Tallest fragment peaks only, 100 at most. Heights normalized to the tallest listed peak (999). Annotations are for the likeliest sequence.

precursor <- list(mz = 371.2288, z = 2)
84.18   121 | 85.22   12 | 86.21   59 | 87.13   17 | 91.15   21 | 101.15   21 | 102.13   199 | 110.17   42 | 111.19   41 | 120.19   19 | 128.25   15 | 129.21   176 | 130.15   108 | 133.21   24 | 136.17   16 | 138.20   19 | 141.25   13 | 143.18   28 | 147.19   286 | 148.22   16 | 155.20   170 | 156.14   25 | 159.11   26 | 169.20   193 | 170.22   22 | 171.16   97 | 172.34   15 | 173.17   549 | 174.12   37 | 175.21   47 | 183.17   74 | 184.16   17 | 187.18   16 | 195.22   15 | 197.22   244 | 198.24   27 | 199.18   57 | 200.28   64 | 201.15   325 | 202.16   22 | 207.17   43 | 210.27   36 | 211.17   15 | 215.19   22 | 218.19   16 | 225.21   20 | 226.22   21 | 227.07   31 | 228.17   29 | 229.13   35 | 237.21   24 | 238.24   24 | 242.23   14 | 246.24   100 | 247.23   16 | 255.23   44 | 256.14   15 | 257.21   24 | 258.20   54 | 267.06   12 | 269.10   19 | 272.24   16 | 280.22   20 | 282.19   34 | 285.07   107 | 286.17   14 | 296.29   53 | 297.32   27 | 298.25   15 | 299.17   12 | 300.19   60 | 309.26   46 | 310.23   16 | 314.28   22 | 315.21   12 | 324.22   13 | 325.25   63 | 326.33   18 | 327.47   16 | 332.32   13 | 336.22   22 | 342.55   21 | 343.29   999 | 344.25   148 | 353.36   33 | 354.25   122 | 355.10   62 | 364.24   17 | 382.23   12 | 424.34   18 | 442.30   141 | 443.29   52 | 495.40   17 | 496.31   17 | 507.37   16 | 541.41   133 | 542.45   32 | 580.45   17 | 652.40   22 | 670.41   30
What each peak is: y1 +K = 147.19 | y2 +V = 246.24 | y3 +P = 343.29 | y4 +V = 442.30 | y5 +V = 541.41 | y6 +E = 670.41 | b2 +AE = 201.15 | b3 +V = 300.19 | y1-H2O = 129.21 | y3-H2O = 325.25 | y6-H2O = 652.40 | b2-H2O = 183.17 | b3-H2O = 282.19 | a2 = 173.17 | y4+i = 443.29 | y5+i = 542.45
Hits:
#1 AEVVPVK (very high, 99%)
PTMs: none
Chemical formula: C34H60N8O10
Calculated mass: 740.4432 Da
Precursor error: -0.3 ppm
Bonds covered: 6 of 6
Protein: Isoform 12 of Titin (TTN, Q8WZ42-12)
Organism: Homo sapiens
Precursor neutral mass: 740.443 Da
Stretches of unproven order: none

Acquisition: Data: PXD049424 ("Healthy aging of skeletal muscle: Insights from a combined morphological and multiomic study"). The sample was taken from Homo sapiens. Conditions of this sample: material: skeletal muscle biopsy; clinical group: healthy (no neuromuscular disorder); extract: whole tissue protein lysate, tryptic digest. Proteins were digested with trypsin. Measured on Orbitrap Fusion Lumos (HCD). Fragments were measured at unit resolution, so match them within 0.5 m/z.